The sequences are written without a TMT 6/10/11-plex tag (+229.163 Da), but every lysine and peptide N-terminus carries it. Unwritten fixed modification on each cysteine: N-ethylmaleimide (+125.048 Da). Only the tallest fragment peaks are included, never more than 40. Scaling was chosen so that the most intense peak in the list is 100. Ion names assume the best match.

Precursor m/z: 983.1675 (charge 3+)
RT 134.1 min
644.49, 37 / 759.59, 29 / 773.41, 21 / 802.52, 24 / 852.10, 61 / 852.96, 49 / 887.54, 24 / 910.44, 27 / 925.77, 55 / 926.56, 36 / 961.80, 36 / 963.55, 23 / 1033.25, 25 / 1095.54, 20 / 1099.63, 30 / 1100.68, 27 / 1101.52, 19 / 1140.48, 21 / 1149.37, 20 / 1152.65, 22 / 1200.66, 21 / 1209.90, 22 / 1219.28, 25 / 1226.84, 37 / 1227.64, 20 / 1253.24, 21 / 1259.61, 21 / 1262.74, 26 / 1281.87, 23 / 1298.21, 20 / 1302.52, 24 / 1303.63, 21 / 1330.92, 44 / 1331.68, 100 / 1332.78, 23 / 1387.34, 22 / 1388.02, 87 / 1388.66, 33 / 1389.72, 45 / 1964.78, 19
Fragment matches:
mz,ion
644.49,y6
759.59,y7
1302.52,y12
802.52,b5
1259.61,b9
1388.66,b10
852.10,b13^2
925.77,b14^2
1152.65,b18^2
1330.92,b22^2
1387.34,b23^2
1099.63,b7-H2O
1303.63,y12 M+1
Putative peptide: QLFALSCAAEEQGM(ox)LPEDLSGVIR, very likely
Modifications: oxidation on M14
Monoisotopic mass: 2946.4670 Da
Mass error: +4.6 ppm
Share of listed intensity explained: 34%
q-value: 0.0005
Order not fixed by the main ion series: Q1-L5, S6-A9, E11-Q12, L15-E17, L19-V22

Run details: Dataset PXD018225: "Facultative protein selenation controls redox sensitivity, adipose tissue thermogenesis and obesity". Taxonomy: Mus musculus. Protease for the digest: trypsin. Instrument: LTQ Orbitrap Velos (fragmentation by CID). Fragment masses are of low resolution, good to about 0.5 m/z.